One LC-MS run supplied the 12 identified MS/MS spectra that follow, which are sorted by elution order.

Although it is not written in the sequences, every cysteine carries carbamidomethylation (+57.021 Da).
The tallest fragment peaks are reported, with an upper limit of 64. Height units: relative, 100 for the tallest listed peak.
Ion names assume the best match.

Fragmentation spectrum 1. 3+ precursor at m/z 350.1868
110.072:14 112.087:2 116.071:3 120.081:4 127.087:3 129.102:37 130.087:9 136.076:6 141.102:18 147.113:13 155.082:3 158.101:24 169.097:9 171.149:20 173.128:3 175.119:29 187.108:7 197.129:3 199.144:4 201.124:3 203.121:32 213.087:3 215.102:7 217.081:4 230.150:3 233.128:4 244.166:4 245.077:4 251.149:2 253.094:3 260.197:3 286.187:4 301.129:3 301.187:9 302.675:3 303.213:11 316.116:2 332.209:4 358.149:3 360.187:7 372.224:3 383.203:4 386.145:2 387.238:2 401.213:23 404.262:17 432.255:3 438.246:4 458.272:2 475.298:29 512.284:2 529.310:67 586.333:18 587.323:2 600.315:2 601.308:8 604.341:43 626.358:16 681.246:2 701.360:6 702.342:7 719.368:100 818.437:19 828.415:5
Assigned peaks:
m/z 175.12: y1
m/z 303.21: y2
m/z 404.26: y3
m/z 475.30: y4
m/z 604.34: y5
m/z 302.68: y5^2+
m/z 719.37: y6
m/z 360.19: y6^2+
m/z 818.44: y7
m/z 286.19: y2-NH3
m/z 387.24: y3-NH3
m/z 458.27: y4-NH3
m/z 586.33: y5-H2O
m/z 701.36: y6-H2O
m/z 702.34: y6-NH3
m/z 401.21: y7-NH3^2+
m/z 203.12: a2
m/z 171.15: internal VV-CO
m/z 187.11: internal VD-CO
m/z 199.14: internal VV
m/z 215.10: internal VD
m/z 217.08: internal DE-CO
m/z 230.15: internal TK
m/z 245.08: internal DE
m/z 301.19: internal ATK
m/z 316.12: internal DEA
m/z 112.09: imm(R-NH3)
Proposed peptide: MVVDEATKR
Conf.: 0.99
Theoretical neutral mass: 1047.5383 Da
Cleavages seen: 7 of 8
Source protein: Microtubule-associated protein futsch isoform X1 (LOC409051, A0A7M7L2Y3)

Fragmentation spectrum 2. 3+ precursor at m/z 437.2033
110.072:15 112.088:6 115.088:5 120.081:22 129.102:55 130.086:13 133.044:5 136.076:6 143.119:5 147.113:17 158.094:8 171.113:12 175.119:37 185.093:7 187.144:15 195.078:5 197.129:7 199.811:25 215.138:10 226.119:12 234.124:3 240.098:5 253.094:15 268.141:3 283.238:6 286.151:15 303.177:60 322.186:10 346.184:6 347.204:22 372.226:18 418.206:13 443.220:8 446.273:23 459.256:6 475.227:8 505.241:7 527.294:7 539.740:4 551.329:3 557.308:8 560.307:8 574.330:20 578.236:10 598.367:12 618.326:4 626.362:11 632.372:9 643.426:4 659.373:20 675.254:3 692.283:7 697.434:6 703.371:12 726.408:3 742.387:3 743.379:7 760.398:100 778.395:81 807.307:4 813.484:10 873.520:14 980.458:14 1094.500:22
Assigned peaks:
m/z 175.12: y1
m/z 303.18: y2
m/z 418.21: y3
m/z 578.24: y4
m/z 692.28: y5
m/z 807.31: y6
m/z 618.33: b5
m/z 158.09: y1-NH3
m/z 286.15: y2-NH3
m/z 675.25: y5-NH3
m/z 112.09: imm(R-NH3)
m/z 120.08: imm(F)
m/z 133.04: imm(C(cam))
Proposed peptide: IKNFDNCDQR
Conf.: 0.98
Theoretical neutral mass: 1308.5881 Da
Cleavages seen: 6 of 9
Source protein: Vitellogenin (Vg, Q868N5)

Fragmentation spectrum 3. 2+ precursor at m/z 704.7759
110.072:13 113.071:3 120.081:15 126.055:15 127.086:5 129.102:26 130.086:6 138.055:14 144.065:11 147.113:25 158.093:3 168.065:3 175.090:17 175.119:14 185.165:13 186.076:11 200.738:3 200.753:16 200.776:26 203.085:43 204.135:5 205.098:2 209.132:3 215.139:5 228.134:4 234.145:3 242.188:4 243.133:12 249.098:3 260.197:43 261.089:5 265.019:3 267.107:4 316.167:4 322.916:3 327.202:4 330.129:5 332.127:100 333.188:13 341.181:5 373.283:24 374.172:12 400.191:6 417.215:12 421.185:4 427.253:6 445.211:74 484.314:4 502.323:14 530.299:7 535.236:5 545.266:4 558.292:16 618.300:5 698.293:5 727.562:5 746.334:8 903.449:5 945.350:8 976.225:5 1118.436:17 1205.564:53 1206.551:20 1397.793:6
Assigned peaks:
m/z 147.11: y1
m/z 421.19: y3
m/z 535.24: y4
m/z 698.29: y5
m/z 945.35: y7
m/z 205.10: b2
m/z 129.10: y1-H2O
m/z 130.09: y1-NH3
m/z 120.08: imm(F)
Proposed peptide: FGMQSCYNCNK
Conf.: 0.90
Theoretical neutral mass: 1407.5370 Da
Cleavages seen: 6 of 10
Source protein: CCHC-type zinc finger protein CG3800 (725076, A0A7M7FYJ8)

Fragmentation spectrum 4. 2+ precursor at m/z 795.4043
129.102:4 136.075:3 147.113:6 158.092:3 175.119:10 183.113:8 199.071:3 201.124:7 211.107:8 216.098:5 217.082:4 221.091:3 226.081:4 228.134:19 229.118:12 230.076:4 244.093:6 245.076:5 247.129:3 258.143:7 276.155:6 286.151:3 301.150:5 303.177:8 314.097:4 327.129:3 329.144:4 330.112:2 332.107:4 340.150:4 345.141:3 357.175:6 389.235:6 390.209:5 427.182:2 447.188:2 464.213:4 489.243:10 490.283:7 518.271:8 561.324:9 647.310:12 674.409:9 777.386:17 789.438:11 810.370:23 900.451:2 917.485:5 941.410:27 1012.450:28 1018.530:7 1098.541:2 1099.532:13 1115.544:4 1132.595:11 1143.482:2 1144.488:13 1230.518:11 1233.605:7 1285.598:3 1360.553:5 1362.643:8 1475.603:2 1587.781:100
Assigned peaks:
m/z 147.11: y1
m/z 276.16: y2
m/z 389.24: y3
m/z 490.28: y4
m/z 561.32: y5
m/z 674.41: y6
m/z 789.44: y7
m/z 917.49: y8
m/z 1018.53: y9
m/z 1132.60: y10
m/z 228.13: b2
m/z 357.18: b3
m/z 129.10: y1-H2O
m/z 258.14: y2-H2O
m/z 900.45: y8-NH3
m/z 1115.54: y10-NH3
m/z 211.11: b2-NH3
m/z 340.15: b3-NH3
m/z 1012.45: b9-NH3
m/z 327.13: internal NET-H2O
m/z 345.14: internal NET
Proposed peptide: LNETNTQDLATLEK
Conf.: 0.99
Theoretical neutral mass: 1588.7944 Da
Cleavages seen: 12 of 13
Source protein: Kinectin isoform X1 (LOC409414, A0A7M7L2R2)
Probable second peptide in the scan: LDESMAMYEQSQR/2 at m/z 794.34, with y1 175.12, b2 229.12, y2 303.18, y3 390.21, y4 518.27, y5 647.31, y6 810.37, y7 941.41, y10 1230.52

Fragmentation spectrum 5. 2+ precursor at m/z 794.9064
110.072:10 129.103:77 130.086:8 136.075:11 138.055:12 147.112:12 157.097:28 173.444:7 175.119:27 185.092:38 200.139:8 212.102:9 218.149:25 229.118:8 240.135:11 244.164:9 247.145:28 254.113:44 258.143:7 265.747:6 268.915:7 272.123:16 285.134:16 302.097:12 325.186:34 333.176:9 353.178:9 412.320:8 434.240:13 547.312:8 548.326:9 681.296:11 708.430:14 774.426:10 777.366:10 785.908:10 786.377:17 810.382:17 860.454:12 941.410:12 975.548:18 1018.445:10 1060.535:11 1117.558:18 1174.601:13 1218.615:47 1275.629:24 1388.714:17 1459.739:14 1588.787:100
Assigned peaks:
m/z 147.11: y1
m/z 218.15: y2
m/z 333.18: y3
m/z 774.43: y7
m/z 1117.56: y10
m/z 1218.62: y11
m/z 185.09: b2
m/z 272.12: b3
m/z 129.10: y1-H2O
m/z 130.09: y1-NH3
m/z 200.14: y2-H2O
m/z 254.11: b3-H2O
m/z 353.18: b4-H2O
m/z 157.10: a2
Proposed peptide: SPSVTDEVAELKDAK
Conf.: 0.99
Theoretical neutral mass: 1587.7992 Da
Cleavages seen: 8 of 14
Source protein: Microtubule-associated protein futsch (LOC725131, A0A7M7SP15)

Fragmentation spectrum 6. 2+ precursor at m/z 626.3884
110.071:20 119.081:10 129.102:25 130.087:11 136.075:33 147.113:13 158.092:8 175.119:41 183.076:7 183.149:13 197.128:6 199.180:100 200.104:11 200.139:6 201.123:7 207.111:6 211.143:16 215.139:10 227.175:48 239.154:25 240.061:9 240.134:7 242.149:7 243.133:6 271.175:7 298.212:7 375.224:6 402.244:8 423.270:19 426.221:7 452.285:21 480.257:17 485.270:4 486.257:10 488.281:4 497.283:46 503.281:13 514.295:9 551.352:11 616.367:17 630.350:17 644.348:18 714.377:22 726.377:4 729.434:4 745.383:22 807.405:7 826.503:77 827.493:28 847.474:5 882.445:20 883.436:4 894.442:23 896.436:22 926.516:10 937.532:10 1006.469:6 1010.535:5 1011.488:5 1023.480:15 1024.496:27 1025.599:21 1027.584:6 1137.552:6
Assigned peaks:
m/z 147.11: y1
m/z 375.22: y3
m/z 503.28: y4
m/z 616.37: y5
m/z 826.50: y7
m/z 1025.60: y9
m/z 227.18: b2
m/z 298.21: b3
m/z 129.10: y1-H2O
m/z 130.09: y1-NH3
m/z 485.27: y4-H2O
m/z 486.26: y4-NH3
m/z 937.53: y8-NH3
m/z 199.18: a2
m/z 452.29: internal QPLI
m/z 551.35: internal PLIQV
Proposed peptide: LIAQPLIQVEK
Conf.: 0.99
Theoretical neutral mass: 1250.7598 Da
Cleavages seen: 7 of 10
Source protein: Mitochondrial import inner membrane translocase subunit TIM44 (LOC412409, A0A7M7R9U3)

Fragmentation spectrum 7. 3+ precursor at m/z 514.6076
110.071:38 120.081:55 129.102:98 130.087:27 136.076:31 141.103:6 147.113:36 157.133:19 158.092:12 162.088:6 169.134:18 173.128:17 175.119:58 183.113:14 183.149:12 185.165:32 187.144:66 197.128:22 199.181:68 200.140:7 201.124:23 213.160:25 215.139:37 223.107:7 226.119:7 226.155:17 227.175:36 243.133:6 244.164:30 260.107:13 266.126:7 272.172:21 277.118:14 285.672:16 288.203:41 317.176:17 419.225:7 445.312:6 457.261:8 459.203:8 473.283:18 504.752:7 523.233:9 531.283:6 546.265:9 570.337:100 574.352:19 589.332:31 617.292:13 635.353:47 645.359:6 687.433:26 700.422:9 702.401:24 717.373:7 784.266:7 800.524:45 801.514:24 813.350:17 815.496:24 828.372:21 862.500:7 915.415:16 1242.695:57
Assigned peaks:
m/z 175.12: y1
m/z 473.28: y4
m/z 570.34: y5
m/z 285.67: y5^2+
m/z 260.11: b2
m/z 459.20: b4
m/z 158.09: y1-NH3
Proposed peptide: MQAQIEGTLPQLGR
Conf.: 0.90
Theoretical neutral mass: 1540.8032 Da
Cleavages seen: 5 of 13
Source protein: LOW QUALITY PROTEIN: nidogen-2 (LOC408797, A0A7M7L2C4)

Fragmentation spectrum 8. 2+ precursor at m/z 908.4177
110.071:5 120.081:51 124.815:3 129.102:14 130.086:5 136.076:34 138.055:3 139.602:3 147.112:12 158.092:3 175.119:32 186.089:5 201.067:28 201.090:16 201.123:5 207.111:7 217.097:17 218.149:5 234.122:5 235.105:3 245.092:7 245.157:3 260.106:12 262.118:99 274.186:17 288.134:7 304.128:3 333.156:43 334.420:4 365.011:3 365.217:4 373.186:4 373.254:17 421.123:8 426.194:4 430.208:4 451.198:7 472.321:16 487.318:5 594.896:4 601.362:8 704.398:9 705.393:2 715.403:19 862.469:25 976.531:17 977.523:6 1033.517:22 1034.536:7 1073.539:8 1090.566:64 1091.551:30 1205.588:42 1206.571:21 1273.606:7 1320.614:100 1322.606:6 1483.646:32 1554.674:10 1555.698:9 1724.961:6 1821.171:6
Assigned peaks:
m/z 175.12: y1
m/z 274.19: y2
m/z 373.25: y3
m/z 472.32: y4
m/z 601.36: y5
m/z 715.40: y6
m/z 862.47: y7
m/z 976.53: y8
m/z 1090.57: y10
m/z 1205.59: y11
m/z 1320.61: y12
m/z 262.12: b2
m/z 333.16: b3
m/z 158.09: y1-NH3
m/z 1073.54: y10-NH3
m/z 245.09: b2-NH3
m/z 234.12: a2
m/z 186.09: internal NA
m/z 207.11: internal AY-CO
m/z 235.11: internal AY
m/z 120.08: imm(F)
m/z 136.08: imm(Y)
Proposed peptide: FNAYDDGGNFNEVVVR
Conf.: 0.99
Theoretical neutral mass: 1814.8224 Da
Cleavages seen: 13 of 15
Source protein: OBP21 (551935, A0A8U0WQH9)

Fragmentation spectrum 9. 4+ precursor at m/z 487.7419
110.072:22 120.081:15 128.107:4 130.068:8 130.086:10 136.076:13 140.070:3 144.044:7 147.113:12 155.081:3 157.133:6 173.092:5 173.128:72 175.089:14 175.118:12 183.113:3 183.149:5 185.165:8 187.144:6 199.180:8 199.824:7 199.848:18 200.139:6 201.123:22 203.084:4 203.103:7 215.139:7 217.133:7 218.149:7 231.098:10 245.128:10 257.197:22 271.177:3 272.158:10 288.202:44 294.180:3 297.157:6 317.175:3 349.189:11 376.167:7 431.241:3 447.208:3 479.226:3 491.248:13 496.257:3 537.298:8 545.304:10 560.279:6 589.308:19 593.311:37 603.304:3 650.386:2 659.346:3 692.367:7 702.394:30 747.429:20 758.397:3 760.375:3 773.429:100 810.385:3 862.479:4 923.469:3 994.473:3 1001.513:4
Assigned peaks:
m/z 147.11: y1
m/z 218.15: y2
m/z 349.19: y3
m/z 496.26: y4
m/z 593.31: y5
m/z 297.16: y5^2+
m/z 692.37: y6
m/z 1001.51: y9
m/z 758.40: y13^2+
m/z 203.08: b2
m/z 130.09: y1-NH3
m/z 200.14: y2-H2O
m/z 201.12: y2-NH3
m/z 479.23: y4-NH3
m/z 175.09: a2
m/z 376.17: internal PFM
m/z 447.21: internal HATH
m/z 110.07: imm(H)
m/z 120.08: imm(F)
m/z 136.08: imm(Y)
Proposed peptide: MATELYTHATHVPFMAK
Conf.: 0.99
Theoretical neutral mass: 1946.9383 Da
Cleavages seen: 9 of 16
Source protein: Microtubule-associated protein futsch isoform X1 (LOC409051, A0A7M7L2Y3)

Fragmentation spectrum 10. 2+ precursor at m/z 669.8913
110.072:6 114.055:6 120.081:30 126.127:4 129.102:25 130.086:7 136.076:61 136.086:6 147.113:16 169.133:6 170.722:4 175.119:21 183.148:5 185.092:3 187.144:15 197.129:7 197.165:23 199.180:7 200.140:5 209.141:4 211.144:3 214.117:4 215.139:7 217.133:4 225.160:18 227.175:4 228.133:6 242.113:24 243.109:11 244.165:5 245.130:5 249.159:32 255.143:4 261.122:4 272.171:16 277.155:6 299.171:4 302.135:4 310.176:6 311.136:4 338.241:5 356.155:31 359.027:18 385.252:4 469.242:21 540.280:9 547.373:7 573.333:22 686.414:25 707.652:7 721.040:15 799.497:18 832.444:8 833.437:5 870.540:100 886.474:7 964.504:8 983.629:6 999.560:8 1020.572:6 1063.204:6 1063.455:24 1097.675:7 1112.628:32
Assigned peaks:
m/z 175.12: y1
m/z 272.17: y2
m/z 385.25: y3
m/z 573.33: y5
m/z 686.41: y6
m/z 799.50: y7
m/z 870.54: y8
m/z 983.63: y9
m/z 1097.68: y10
m/z 114.06: b1
m/z 242.11: b2
m/z 356.16: b3
m/z 469.24: b4
m/z 540.28: b5
m/z 255.14: y2-NH3
m/z 214.12: a2
m/z 299.17: internal NIA
Proposed peptide: [Acetyl]-AQNIAILSTIPR
Conf.: 0.99
Theoretical neutral mass: 1337.7667 Da
Cleavages seen: 10 of 11
Source protein: Uncharacterized protein LOC725056 isoform X1 (725056, A0A7M7MTI8)

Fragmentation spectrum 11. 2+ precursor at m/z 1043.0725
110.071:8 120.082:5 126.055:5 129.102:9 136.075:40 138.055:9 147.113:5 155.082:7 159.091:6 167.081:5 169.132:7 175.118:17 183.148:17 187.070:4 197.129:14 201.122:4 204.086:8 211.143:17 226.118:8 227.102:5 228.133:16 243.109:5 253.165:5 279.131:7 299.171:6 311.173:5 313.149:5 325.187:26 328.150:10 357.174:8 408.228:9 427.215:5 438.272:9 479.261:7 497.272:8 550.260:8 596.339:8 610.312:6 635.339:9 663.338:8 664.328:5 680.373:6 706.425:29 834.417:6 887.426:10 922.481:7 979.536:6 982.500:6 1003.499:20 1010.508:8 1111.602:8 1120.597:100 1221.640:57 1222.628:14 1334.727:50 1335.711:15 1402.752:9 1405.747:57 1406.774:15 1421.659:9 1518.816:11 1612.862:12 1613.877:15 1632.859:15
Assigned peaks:
m/z 175.12: y1
m/z 1120.60: y10
m/z 1221.64: y11
m/z 1334.73: y12
m/z 1405.75: y13
m/z 243.11: b3
m/z 680.37: b7
m/z 550.26: b6-NH3
m/z 663.34: b7-NH3
m/z 299.17: internal NLA
m/z 325.19: internal NPI
m/z 438.27: internal PINL
m/z 120.08: imm(F)
Proposed peptide: AGNPINLAITPGLLTSFTER
Conf.: 0.90
Theoretical neutral mass: 2084.1266 Da
Cleavages seen: 6 of 19
Source protein: UDP-glucuronosyltransferase (LOC409203, A0A7M7GTT7)

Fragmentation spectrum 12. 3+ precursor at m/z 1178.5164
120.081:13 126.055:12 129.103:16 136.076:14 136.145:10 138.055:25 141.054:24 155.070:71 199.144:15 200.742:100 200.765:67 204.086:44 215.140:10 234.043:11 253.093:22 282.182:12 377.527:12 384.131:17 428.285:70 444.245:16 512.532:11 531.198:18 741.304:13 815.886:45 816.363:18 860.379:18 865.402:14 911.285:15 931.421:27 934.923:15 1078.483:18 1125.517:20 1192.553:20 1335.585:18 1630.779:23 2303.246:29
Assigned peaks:
m/z 860.38: y7
m/z 931.42: y8
m/z 1078.48: y9
m/z 1192.55: y10
m/z 1630.78: y14
m/z 815.89: y14^2+
m/z 253.09: b2
m/z 384.13: b3
m/z 531.20: b4
m/z 129.10: y1-H2O
m/z 120.08: imm(F)
Proposed peptide: DHMFPPSSDTMVLMCGPPPMINFACNPNLDK
Conf.: 0.90
Theoretical neutral mass: 3532.5416 Da
Cleavages seen: 8 of 30
Source protein: NADH-cytochrome b5 reductase (413189, A0A7M7R6H5)

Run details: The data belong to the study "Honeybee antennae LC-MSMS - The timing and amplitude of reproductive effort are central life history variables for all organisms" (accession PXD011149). Organism: Apis mellifera. The proteins underwent trypsin digestion. The instrument used was Q Exactive.